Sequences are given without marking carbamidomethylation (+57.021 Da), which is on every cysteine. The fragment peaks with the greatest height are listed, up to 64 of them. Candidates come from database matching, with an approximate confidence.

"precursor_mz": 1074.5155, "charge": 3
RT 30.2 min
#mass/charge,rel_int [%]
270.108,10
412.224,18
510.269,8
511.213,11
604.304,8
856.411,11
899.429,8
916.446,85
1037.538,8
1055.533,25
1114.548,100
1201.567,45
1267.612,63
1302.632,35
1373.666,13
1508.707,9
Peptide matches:
1. KAPDPVTSATSPDPSGPGDAATSPTPNTNQNTK - 0.90
PTMs: none | Elemental formula: C133H213N39O54 | Error: +3.9 ppm | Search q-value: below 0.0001 | Observed mass: 3220.525 Da
Peaks accounted for: 604.304 (y5+), 916.446 (y8+), 1114.548 (y10+), 1201.567 (y11+), 1302.632 (y12+), 1373.666 (y13+), 412.224 (b4+), 1055.533 (b11+), 1267.612 (b13+), 1508.707 (b16+), 899.429 (y8-NH3+), 270.108 (int PGD), 511.213 (int PSGPGD)

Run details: Sampled organism(s): Microbacterium sp. The sample: strain: HG3. Enzymatic digestion was performed using trypsin. Mass spectrometer: Q Exactive HF.